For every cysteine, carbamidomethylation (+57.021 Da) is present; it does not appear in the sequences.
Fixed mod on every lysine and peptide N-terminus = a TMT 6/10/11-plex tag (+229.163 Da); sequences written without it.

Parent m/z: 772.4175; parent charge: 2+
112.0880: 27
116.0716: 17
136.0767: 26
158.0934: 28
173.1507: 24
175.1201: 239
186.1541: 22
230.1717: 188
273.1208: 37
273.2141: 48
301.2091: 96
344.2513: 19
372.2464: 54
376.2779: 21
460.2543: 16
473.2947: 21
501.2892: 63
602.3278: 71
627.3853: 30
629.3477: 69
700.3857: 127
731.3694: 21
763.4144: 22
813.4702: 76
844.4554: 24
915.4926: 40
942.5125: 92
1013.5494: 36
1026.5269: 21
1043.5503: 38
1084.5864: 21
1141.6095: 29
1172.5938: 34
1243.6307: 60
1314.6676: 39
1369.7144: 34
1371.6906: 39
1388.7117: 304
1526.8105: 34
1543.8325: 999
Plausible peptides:
#1 AAEQAIEAAGIDR - confident
Theoretical neutral mass: 1542.8205 Da | Error: -0.0 ppm | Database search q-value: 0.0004 | Species: Cupriavidus necator
Matched peaks:
112.0880: 27 imm. R-NH3
116.0716: 17 unknown
136.0767: 26 unknown
158.0934: 28 y1-NH3
173.1507: 24 unknown
175.1201: 239 y1
186.1541: 22 unknown
230.1717: 188 whole tag
273.1208: 37 y2-NH3
273.2141: 48 a1
301.2091: 96 b1
344.2513: 19 a2
372.2464: 54 b2
376.2779: 21 unknown
460.2543: 16 y4
473.2947: 21 a3
501.2892: 63 b3
602.3278: 71 y6
627.3853: 30 unknown
629.3477: 69 b4
700.3857: 127 b5
731.3694: 21 y7
763.4144: 22 parent-H2O²⁺
813.4702: 76 b6
844.4554: 24 y8
915.4926: 40 y9
942.5125: 92 b7
1013.5494: 36 b8
1026.5269: 21 y10-NH3
1043.5503: 38 y10
1084.5864: 21 b9
1141.6095: 29 b10
1172.5938: 34 y11
1243.6307: 60 y12
1314.6676: 39 unknown
1369.7144: 34 b12
1371.6906: 39 unknown
1388.7117: 304 unknown
1526.8105: 34 unknown
1543.8325: 999 parent

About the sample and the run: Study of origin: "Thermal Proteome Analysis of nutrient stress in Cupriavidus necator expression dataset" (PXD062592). The biological source of the sample is Cupriavidus necator H16. Proteins were digested with trypsin. The spectra were recorded on Q Exactive. The software merged each recognised isotope cluster into one peak at charge 1.